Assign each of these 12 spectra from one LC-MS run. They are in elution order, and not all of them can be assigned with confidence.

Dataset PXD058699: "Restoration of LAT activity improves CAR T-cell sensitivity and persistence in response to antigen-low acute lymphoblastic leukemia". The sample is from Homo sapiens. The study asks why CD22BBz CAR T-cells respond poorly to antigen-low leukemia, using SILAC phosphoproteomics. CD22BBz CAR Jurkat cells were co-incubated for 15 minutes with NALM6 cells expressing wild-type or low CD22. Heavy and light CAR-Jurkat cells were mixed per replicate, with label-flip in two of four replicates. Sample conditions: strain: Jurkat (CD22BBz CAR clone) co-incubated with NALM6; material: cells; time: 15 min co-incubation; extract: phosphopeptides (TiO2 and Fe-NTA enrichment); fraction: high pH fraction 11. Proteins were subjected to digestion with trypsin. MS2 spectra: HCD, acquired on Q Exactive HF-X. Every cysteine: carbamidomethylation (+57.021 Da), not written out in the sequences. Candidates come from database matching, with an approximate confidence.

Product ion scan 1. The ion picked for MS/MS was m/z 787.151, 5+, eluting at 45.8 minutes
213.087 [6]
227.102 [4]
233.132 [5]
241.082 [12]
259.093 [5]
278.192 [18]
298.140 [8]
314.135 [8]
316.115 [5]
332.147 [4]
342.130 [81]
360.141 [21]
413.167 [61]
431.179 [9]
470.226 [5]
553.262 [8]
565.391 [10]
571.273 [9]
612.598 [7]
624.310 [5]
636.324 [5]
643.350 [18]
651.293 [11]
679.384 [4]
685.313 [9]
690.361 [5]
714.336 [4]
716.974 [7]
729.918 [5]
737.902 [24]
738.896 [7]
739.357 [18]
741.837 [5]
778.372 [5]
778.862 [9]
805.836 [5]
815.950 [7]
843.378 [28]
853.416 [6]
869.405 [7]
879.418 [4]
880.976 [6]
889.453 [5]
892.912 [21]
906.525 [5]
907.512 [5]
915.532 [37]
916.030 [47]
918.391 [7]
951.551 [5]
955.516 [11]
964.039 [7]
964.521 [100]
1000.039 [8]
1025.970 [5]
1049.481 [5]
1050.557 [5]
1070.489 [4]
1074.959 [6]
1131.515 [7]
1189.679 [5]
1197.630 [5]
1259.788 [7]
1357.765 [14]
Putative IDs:
1. R(+6.02)SSEEVDGQHPAQEEVPESPQTSGPEAENR(+6.02)CGS(+79.97)PR(+6.02) | 0.35
2. R(+6.02)SSEEVDGQHPAQEEVPES(+79.97)PQTSGPEAENR(+6.02)CGSPR(+6.02) | 0.10
3. R(+6.02)SSEEVDGQHPAQEEVPESPQTS(+79.97)GPEAENR(+6.02)CGSPR(+6.02) | 0.10
4. R(+6.02)SSEEVDGQHPAQEEVPESPQT(+79.97)SGPEAENR(+6.02)CGSPR(+6.02) | 0.05
Fragment annotation (top candidate): 843.378 b15(2+), 892.912 b16(2+), 278.192 y2, 778.862 b14(2+), 298.140 b5(2+), 1131.515 b10, 233.132 b2-NH3, 1049.481 b19(2+), 714.336 b13(2+)

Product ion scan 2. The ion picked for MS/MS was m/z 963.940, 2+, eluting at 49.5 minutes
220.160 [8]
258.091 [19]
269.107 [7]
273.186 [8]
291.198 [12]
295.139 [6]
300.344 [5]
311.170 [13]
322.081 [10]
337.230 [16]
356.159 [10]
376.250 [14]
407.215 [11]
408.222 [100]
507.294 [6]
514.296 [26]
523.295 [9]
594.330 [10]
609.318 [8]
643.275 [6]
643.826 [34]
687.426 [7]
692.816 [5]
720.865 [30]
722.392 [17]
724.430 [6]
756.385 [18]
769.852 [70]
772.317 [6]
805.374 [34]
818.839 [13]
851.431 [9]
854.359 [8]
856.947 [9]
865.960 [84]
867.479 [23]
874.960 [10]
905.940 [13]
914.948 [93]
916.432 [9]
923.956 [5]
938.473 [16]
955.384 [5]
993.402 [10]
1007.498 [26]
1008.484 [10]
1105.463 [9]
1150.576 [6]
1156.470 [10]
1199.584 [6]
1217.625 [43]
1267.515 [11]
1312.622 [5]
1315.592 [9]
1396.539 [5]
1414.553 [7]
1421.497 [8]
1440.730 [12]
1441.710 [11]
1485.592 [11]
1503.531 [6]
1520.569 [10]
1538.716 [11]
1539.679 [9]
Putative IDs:
1. SK(+4.03)APGS(+79.97)PLS(+79.97)SEGAAGEGVR(+6.02) | 0.95
Calculated monoisotopic mass: 1925.8530 Da | Explained intensity: 45% | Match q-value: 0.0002 | Species: Homo sapiens
Fragment annotation: 914.948 prec-H3PO4(2+), 769.852 y16-H3PO4(2+), 1217.625 y13-H3PO4, 805.374 b8-NH3, 1007.498 y11-H3PO4, 514.296 b6-H3PO4, 722.392 y8, 938.473 y10, 337.230 y3, 818.839 y16(2+), 291.198 b3, 1538.716 y16-H3PO4, 322.081 int. PGS(+79.97), 594.330 y6, 523.295 y5, 851.431 y9, 1315.592 y13, 1105.463 y11, 273.186 b3-H2O, 220.160 b2, 609.318 y13-H3PO4(2+), 854.359 y17(2+), 724.430 b8-H3PO4, 692.816 y14-H3PO4(2+)

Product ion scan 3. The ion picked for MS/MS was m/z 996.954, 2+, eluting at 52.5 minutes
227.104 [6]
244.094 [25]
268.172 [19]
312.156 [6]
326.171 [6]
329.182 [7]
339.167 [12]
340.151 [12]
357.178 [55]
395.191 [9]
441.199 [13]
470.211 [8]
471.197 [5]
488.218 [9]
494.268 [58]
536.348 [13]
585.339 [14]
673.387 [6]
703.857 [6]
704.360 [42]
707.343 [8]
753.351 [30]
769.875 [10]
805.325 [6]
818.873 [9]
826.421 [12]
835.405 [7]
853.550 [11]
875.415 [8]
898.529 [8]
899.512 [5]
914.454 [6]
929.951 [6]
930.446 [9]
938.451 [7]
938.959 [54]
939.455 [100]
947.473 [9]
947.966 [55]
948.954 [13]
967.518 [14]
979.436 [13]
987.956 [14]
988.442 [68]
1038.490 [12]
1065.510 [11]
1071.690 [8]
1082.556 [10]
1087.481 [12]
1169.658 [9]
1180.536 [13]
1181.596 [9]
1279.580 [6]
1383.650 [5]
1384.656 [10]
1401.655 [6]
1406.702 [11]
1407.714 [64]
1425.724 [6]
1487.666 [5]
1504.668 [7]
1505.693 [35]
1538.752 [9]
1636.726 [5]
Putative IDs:
1. QDIMPEVDK(+4.03)QSGS(+79.97)PESR(+6.02) | 0.90
2. QDIMPEVDK(+4.03)QS(+79.97)GSPESR(+6.02) | 0.05
Calculated monoisotopic mass: 1991.8905 Da | Explained intensity: 64% | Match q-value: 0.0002 | Species: Homo sapiens
Fragment annotation (top candidate): 988.442 prec-NH3(2+), 1407.714 y13-H3PO4, 494.268 y4, 357.178 b3, 947.966 prec-H3PO4(2+), 704.360 y13-H3PO4(2+), 1505.693 y13, 753.351 y13(2+), 244.094 b2, 268.172 y2, 987.956 prec-H2O(2+), 967.518 y9-H3PO4, 1180.536 y10, 441.199 int. PEVD, 340.151 b3-NH3, 826.421 y15-H3PO4(2+), 339.167 b3-H2O, 1065.510 y9, 769.875 y14-H3PO4(2+), 1082.556 y10-H3PO4, 488.218 b4, 818.873 y14(2+), 1538.752 y14-H3PO4, 470.211 b4-H2O, 707.343 y7-H3PO4, 875.415 y15(2+), 835.405 y8-H3PO4, 329.182 a3, 1401.655 b13-H3PO4, 326.171 int. PEV, 805.325 y7, 227.104 int. PE, 1279.580 y11, 1487.666 y13-H2O, 1636.726 y14, 471.197 b4-NH3

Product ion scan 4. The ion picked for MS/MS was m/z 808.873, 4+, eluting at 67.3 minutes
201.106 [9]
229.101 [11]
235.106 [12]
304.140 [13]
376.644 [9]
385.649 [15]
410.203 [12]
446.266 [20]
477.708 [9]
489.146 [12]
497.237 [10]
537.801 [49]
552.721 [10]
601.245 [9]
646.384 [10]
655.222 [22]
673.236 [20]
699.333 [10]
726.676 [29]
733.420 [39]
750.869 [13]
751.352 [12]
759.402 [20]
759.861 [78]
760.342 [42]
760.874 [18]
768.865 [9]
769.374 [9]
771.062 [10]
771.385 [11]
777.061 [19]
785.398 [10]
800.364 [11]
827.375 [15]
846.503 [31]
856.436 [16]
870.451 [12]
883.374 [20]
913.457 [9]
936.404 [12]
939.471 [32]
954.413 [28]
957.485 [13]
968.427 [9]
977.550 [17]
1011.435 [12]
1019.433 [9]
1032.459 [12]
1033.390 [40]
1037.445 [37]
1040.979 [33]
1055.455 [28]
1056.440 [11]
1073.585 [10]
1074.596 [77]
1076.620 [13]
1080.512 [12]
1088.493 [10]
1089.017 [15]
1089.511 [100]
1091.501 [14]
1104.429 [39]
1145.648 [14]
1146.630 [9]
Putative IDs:
1. S(+79.97)PHSPSPIATPPSQSSSCSDAPMLSTVHSAK(+4.03) | 0.55
2. SPHS(+79.97)PSPIATPPSQSSSCSDAPMLSTVHSAK(+4.03) | 0.40
Species: Homo sapiens
Fragment annotation (top candidate): 1089.511 y21(2+), 1074.596 y10, 537.801 y10(2+), 733.420 y7, 1037.445 b10-H2O, 1040.979 y20(2+), 846.503 y8, 726.676 y21(3+), 1055.455 b10, 954.413 b9, 655.222 b6-H2O, 883.374 b8, 673.236 b6, 446.266 y4, 977.550 y9, 856.436 b9-H3PO4, 385.649 b7(2+), 1145.648 y11, 957.485 b10-H3PO4, 304.140 b3-H3PO4, 1080.512 y21-H2O(2+), 489.146 b4, 410.203 int. PPSQ, 1032.459 y20-NH3(2+), 936.404 b9-H2O, 229.101 int. PM, 785.398 b8-H3PO4, 497.237 int. PPSQS, 646.384 y6, 201.106 int. PM-CO, 477.708 b9(2+), 376.644 b7-H2O(2+)

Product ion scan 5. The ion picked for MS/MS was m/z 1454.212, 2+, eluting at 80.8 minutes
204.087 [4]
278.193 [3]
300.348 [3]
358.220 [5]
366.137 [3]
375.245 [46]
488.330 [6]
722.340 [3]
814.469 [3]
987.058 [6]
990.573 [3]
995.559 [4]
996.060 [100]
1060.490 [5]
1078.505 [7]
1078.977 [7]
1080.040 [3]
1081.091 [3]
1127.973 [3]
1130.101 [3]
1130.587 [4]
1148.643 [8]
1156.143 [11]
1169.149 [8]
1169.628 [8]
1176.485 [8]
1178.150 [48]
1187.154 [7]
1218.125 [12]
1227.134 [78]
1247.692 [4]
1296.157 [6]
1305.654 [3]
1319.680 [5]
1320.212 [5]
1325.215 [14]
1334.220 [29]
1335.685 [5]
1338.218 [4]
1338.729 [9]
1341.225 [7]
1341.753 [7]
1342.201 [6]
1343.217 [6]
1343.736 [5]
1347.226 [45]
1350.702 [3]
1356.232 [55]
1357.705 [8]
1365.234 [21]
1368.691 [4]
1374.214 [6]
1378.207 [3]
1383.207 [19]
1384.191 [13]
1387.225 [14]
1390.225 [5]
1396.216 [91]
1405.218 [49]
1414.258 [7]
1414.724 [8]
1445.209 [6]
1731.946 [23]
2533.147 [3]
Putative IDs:
1. TVSS(+79.97)PPTS(+79.97)PR(+6.02)PGSAATVSASTSNIIPPR(+6.02) | 0.70
2. T(+79.97)VSSPPTS(+79.97)PR(+6.02)PGSAATVSASTSNIIPPR(+6.02) | 0.15
Species: Homo sapiens
Fragment annotation (top candidate): 996.060 y20(2+), 1227.134 y24(2+), 1405.218 prec-H3PO4(2+), 1178.150 y24-H3PO4(2+), 375.245 y3, 1731.946 y18, 1218.125 y24-H2O(2+), 1148.643 y11, 1176.485 b10, 1078.505 b10-H3PO4, 987.058 y20-H2O(2+), 488.330 y4, 1445.209 prec-H2O(2+), 358.220 y3-NH3, 1247.692 y12, 722.340 int. PPTS(+79.97)PR(+6.02), 1130.101 y22(2+), 2533.147 b25, 1081.091 y22-H3PO4(2+), 990.573 y9, 278.193 y2

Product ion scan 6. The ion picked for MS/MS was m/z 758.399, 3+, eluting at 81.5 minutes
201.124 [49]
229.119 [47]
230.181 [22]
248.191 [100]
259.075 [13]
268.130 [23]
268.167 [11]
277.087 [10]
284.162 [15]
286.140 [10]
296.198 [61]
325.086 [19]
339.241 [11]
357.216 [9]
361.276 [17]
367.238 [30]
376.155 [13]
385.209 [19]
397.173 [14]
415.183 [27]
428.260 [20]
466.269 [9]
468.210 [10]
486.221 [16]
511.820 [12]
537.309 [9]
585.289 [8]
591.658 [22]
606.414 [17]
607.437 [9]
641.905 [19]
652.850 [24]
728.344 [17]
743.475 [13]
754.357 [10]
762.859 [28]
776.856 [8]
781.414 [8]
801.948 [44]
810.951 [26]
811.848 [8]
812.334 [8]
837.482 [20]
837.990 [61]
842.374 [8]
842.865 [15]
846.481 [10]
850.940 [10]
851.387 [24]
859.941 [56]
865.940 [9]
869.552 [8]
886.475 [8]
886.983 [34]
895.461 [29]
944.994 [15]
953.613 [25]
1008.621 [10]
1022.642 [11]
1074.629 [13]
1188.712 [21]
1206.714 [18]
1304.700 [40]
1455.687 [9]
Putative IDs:
1. TSPVVAPTSEPSS(+79.97)PLHTQLLK(+4.03) | 0.90
Calculated monoisotopic mass: 2272.1654 Da | Explained intensity: 39% | Species: Homo sapiens
Fragment annotation: 296.198 int. PVV, 859.941 y15(2+), 1304.700 y11, 367.238 int. PVVA, 895.461 y16(2+), 415.183 int. PTSE, 810.951 y15-H3PO4(2+), 953.613 y8, 652.850 y11(2+), 268.130 b3-H2O, 385.209 b4, 1206.714 y11-H3PO4, 606.414 y5, 944.994 y17(2+), 284.162 int. SPV, 743.475 y6, 511.820 y9-H3PO4(2+), 1022.642 y9-H3PO4, 268.167 int. VAP, 850.940 y15-H2O(2+), 286.140 b3, 537.309 b6-H2O, 466.269 b5-H2O, 357.216 a4

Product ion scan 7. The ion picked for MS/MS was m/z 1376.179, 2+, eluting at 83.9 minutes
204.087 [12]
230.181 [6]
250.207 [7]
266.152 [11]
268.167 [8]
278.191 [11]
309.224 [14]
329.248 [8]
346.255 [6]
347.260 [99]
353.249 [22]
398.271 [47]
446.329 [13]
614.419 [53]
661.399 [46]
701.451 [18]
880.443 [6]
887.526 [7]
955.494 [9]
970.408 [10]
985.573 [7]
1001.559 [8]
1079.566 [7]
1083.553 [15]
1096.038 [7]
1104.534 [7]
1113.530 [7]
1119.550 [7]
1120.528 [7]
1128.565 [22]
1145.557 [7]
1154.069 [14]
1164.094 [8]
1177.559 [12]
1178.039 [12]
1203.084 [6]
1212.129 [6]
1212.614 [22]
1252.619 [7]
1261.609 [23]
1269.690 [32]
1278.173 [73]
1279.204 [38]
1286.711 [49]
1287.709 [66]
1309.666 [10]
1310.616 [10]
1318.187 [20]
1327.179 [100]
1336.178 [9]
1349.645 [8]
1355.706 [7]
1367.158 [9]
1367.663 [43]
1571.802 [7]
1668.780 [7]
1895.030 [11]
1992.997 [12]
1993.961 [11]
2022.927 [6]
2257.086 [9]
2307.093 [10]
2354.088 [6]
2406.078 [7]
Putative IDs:
1. K(+4.03)PPAPPS(+79.97)PVQSQS(+79.97)PSTNWSPAVPVK(+4.03) | 0.75
2. K(+4.03)PPAPPS(+79.97)PVQS(+79.97)QSPSTNWSPAVPVK(+4.03) | 0.25
Species: Homo sapiens
Fragment annotation (top candidate): 1327.179 prec-H3PO4(2+), 347.260 y3, 1287.709 y12+i, 614.419 y6, 1286.711 y12, 398.271 b4, 661.399 b7-H3PO4, 1367.663 prec-NH3(2+), 1269.690 y12-NH3, 1261.609 y23(2+), 1128.565 y21-H3PO4(2+), 1212.614 y23-H3PO4(2+), 701.451 y7, 1083.553 b10, 1154.069 b22-H3PO4(2+), 309.224 b3-H2O, 446.329 y4, 1177.559 y21(2+), 1992.997 y18, 266.152 int. PPA, 2307.093 b22-H3PO4, 955.494 b9, 1367.158 prec-H2O(2+), 268.167 int. PAV, 329.248 y3-H2O, 1104.534 b21-H3PO4(2+), 250.207 y2, 1668.780 y15, 985.573 b10-H3PO4, 887.526 y8, 230.181 b2, 2354.088 y21

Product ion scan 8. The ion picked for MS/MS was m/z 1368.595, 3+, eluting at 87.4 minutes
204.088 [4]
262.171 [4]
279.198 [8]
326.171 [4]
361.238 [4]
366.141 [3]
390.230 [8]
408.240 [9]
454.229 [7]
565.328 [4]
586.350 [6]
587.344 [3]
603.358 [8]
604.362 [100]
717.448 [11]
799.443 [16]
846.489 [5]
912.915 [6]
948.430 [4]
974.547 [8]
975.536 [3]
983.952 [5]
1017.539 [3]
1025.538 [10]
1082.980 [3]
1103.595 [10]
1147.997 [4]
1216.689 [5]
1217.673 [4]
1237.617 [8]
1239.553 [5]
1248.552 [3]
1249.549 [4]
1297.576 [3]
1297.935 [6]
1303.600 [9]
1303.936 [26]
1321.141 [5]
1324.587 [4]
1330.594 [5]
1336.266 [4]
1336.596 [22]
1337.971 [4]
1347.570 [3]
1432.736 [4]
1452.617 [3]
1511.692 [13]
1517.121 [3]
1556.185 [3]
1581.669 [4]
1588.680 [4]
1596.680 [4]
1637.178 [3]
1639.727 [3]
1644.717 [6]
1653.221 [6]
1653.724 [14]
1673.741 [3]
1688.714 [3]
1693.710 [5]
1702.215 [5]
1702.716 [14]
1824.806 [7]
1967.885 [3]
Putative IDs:
1. LK(+4.03)NGFPHPEPDCNPSEAASEES(+79.97)NS(+79.97)EIEQEIPVEQK(+4.03) | 0.25
2. LK(+4.03)NGFPHPEPDCNPSEAAS(+79.97)EES(+79.97)NSEIEQEIPVEQK(+4.03) | 0.20
3. LK(+4.03)NGFPHPEPDCNPS(+79.97)EAASEES(+79.97)NSEIEQEIPVEQK(+4.03) | 0.20
4. LK(+4.03)NGFPHPEPDCNPS(+79.97)EAAS(+79.97)EESNSEIEQEIPVEQK(+4.03) | 0.15
Fragment annotation (top candidate): 604.362 y5, 717.448 y6, 1103.595 y9, 408.240 y3, 279.198 y2, 390.230 y3-H2O, 974.547 y8, 454.229 int. PVEQ, 912.915 y15-H3PO4(2+), 586.350 y5-H2O, 846.489 y7, 262.171 y2-NH3, 326.171 int. PVE, 1082.980 b20-NH3(2+), 1248.552 y22-H3PO4(2+)

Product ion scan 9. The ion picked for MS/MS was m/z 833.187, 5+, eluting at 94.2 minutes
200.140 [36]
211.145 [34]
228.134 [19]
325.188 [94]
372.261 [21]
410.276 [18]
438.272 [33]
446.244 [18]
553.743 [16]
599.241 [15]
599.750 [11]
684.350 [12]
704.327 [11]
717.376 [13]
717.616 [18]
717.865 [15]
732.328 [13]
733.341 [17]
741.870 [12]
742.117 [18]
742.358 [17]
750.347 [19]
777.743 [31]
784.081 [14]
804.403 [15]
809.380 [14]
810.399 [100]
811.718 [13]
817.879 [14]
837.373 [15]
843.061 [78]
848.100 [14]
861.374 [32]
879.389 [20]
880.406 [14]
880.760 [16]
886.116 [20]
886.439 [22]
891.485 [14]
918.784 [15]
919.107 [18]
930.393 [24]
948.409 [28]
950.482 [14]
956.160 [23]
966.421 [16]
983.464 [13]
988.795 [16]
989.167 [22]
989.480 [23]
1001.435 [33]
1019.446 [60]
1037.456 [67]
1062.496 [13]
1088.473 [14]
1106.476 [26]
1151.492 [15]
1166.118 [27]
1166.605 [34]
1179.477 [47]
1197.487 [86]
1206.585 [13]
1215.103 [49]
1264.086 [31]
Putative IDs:
1. EGPTDHLESACPLNLPLQNNHTAADMYLS(+79.97)PVRS(+79.97)PKK with an M+1 precursor | 0.70
2. EGPTDHLESACPLNLPLQNNHTAADMY(+79.97)LSPVRS(+79.97)PKK with an M+1 precursor | 0.20
Species: Homo sapiens
Fragment annotation (top candidate): 325.188 int. PLN, 1197.487 b11, 843.061 y21(3+), 1037.456 b10, 1019.446 b10-H2O, 1215.103 y21-H3PO4(2+), 1179.477 b11-H2O, 200.140 int. LN-CO, 211.145 int. PL, 438.272 int. PLNL, 861.374 b8-H2O, 1264.086 y21(2+), 948.409 b9-H2O, 372.261 y3, 879.389 b8, 750.347 b7, 228.134 int. LN, 446.244 y7(2+), 733.341 y11(2+), 880.760 y22(3+), 966.421 b9, 599.241 b11(2+), 817.879 b15(2+), 891.485 y7, 732.328 b7-H2O, 684.350 y11-H3PO4(2+), 741.870 y12-H3PO4(2+)

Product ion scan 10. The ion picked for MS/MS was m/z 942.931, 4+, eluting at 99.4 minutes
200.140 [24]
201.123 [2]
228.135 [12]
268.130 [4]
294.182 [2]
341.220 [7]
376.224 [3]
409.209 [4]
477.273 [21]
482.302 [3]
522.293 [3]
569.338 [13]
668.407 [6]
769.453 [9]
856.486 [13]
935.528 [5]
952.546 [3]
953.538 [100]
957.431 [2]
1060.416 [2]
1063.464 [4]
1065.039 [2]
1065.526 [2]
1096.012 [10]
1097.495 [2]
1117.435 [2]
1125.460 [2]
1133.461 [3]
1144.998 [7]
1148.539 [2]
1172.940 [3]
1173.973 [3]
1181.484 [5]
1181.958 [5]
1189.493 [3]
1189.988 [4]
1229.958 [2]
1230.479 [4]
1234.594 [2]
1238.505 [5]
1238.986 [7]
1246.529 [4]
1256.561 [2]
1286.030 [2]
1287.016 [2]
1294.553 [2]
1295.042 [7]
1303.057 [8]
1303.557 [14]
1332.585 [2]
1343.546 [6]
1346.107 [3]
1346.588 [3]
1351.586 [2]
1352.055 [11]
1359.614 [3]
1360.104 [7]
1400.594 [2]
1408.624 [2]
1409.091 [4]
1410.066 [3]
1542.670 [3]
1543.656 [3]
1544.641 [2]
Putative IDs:
1. NLLEENFEEHSMS(+79.97)PER(+6.02)EMGNENIPSTVSTISR(+6.02) | 0.85
Calculated monoisotopic mass: 3767.6847 Da | Explained intensity: 66% | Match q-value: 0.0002 | Species: Homo sapiens
Fragment annotation: 953.538 y9, 200.140 a2, 477.273 y9(2+), 1303.557 b22-H3PO4(2+)+i, 856.486 y8, 569.338 y5, 228.135 b2, 1352.055 b22(2+), 769.453 y7, 1303.057 b22-H3PO4(2+), 341.220 b3, 1360.104 b23-H3PO4(2+)+i, 668.407 y6, 1343.546 b22-NH3(2+), 935.528 y9-H2O, 376.224 y7-H2O(2+), 1542.670 b13-H3PO4, 482.302 y4, 1359.614 b23-H3PO4(2+), 1065.039 y19(2+), 1286.030 b21-H2O(2+), 1148.539 y20(2+), 201.123 int. TV

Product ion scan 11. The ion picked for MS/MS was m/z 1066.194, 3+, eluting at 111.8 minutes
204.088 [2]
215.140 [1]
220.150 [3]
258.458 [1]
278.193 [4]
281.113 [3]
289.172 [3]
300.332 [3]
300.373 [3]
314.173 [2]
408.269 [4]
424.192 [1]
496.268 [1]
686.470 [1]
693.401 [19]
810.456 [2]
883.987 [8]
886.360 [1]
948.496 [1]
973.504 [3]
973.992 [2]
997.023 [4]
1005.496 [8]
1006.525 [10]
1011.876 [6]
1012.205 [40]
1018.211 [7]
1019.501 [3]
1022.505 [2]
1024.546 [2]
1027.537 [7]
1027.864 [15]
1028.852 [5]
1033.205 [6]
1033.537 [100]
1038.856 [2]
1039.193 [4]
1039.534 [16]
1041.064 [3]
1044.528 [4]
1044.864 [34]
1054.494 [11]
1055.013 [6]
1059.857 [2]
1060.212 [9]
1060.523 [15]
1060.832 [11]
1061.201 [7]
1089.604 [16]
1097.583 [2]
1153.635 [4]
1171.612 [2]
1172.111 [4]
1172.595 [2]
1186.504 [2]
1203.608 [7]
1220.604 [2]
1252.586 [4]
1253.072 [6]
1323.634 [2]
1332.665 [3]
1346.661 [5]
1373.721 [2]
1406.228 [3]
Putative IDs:
1. R(+6.02)GS(+79.97)M(+15.99)NNELLSPEFGPVR(+6.02)DPLADGVEGLGR(+6.02) | 0.90
Calculated monoisotopic mass: 3195.5518 Da | Explained intensity: 52% | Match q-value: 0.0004 | Species: Homo sapiens
Fragment annotation: 1033.537 prec-H3PO4(3+), 1044.864 prec-CH4SO(3+), 693.401 y7, 1089.604 y11, 1060.523 prec-NH3(3+), 1054.494 b18(2+), 883.987 y17(2+), 1005.496 b18-H3PO4(2+), 1203.608 b11-H3PO4, 408.269 y4, 1252.586 b22(2+), 997.023 y19(2+), 1153.635 y22(2+), 220.150 b2, 289.172 b3-H3PO4, 1019.501 b9-H3PO4, 810.456 y16(2+), 1186.504 b10-H2O, 948.496 y18(2+)

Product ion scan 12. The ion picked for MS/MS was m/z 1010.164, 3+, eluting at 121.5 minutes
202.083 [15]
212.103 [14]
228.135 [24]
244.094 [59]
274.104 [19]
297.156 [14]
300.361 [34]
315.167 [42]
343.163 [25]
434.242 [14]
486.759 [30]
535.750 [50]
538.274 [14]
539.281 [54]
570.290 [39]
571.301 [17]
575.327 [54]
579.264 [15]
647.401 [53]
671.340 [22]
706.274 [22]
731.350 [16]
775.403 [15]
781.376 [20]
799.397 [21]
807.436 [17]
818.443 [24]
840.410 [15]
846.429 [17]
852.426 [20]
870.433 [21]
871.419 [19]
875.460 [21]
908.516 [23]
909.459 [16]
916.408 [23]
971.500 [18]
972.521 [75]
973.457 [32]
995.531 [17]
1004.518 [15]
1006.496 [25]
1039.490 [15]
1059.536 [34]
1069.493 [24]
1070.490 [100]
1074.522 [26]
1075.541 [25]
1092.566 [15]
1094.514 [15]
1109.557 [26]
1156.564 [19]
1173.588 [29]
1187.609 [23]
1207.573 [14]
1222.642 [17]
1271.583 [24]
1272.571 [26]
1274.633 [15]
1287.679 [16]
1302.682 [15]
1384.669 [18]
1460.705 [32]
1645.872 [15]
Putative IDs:
1. DAGVGGLTQAGFLSGELALNSPGPLS(+79.97)PSGM(+15.99)K(+4.03) | 0.99
Calculated monoisotopic mass: 3027.4562 Da | Explained intensity: 58% | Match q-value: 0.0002 | Species: Homo sapiens
Fragment annotation: 1070.490 y10, 972.521 y10-H3PO4, 244.094 b3, 539.281 y5, 535.750 y10(2+), 315.167 a4, 570.290 b7, 1059.536 y11-H3PO4, 1460.705 b16, 486.759 y10-H3PO4(2+), 1173.588 y12-H3PO4, 1074.522 b12, 1006.496 y10-CH4SO, 343.163 b4, 228.135 int. LN, 818.443 y8-H3PO4, 916.408 y8, 1187.609 b13, 671.340 b8, 706.274 y6, 870.433 b10, 799.397 b9, 875.460 y9-H3PO4, 852.426 b10-H2O, 274.104 int. SGE, 1384.669 y13, 579.264 y11(2+), 202.083 int. NS, 1274.633 b14, 840.410 y16-H2O(2+), 1207.573 y12-CH4SO